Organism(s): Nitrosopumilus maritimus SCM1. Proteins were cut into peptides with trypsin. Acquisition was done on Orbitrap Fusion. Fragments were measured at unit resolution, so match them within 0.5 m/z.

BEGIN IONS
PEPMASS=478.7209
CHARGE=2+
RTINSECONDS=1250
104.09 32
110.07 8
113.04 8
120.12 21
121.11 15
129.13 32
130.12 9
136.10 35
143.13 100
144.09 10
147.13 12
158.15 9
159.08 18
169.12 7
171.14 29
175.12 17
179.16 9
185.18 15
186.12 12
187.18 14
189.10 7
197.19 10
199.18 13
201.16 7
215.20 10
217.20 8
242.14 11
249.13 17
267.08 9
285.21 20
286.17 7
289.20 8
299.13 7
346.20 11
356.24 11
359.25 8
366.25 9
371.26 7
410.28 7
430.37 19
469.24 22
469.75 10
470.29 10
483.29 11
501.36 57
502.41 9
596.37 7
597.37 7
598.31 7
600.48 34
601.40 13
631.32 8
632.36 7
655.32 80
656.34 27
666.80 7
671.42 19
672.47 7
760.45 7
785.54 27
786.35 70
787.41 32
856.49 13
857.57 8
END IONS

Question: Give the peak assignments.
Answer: {"imm(M)": 104.09, "imm(Y)": 136.10, "a2": 143.13, "y1-NH3": 158.15, "b2": 171.14, "y1": 175.12, "y2-NH3": 289.20, "b4": 359.25, "y3": 469.24, "p-H2O²⁺": 469.75, "y4": 598.31, "y5": 655.32, "y5 M+1": 656.34, "y6": 786.35, "y6 M+1": 787.41}

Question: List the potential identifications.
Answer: GIMGEYMR
Confidence: very strong

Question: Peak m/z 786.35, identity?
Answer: You are looking at y6 at m/z 786.35, which corresponds to the last 6 residues (MGEYMR), charge 1+.

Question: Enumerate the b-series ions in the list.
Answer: b2 and b4.

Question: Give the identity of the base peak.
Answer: The annotation at m/z 143.13 is a2, which stands for the first 2 residues (GI), charge 1+, minus CO.